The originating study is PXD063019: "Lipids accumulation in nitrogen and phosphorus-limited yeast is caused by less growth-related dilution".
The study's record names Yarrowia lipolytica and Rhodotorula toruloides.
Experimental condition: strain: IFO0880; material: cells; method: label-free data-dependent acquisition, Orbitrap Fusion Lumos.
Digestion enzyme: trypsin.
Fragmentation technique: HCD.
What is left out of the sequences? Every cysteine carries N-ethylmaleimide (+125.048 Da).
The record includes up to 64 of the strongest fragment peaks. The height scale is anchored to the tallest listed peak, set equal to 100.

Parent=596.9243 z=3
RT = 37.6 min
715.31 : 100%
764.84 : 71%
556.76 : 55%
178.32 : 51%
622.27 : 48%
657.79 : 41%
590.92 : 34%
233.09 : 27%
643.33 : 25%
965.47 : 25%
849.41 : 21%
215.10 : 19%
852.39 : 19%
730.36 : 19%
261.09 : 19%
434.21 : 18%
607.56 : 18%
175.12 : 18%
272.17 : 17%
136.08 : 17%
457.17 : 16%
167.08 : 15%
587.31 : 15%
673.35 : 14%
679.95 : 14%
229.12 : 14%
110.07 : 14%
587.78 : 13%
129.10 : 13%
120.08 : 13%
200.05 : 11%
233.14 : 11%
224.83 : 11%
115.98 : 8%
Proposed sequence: EMVDAMGGMHSPHYAR
Posterior probability: 0.99
Modifications: none | Monoisotopic mass: 1787.7542 Da | Share of listed intensity explained: 67% | Measured neutral mass: 1787.751 Da | Residues the ladder does not order: E1-M2, G7-M9, P12-A15
Labelled peaks:
m/z 110.07: imm(H)
m/z 136.08: imm(Y)
m/z 175.12: y1
m/z 215.10: int. VD
m/z 233.09: a2
m/z 261.09: b2
m/z 434.21: y7(2+)
m/z 457.17: b4-H2O
m/z 556.76: y10(2+)
m/z 590.92: precursor-H2O(3+)
m/z 622.27: y11(2+)
m/z 643.33: y5
m/z 657.79: y12(2+)
m/z 715.31: y13(2+)
m/z 730.36: y6
m/z 764.84: y14(2+)
m/z 849.41: y7-H2O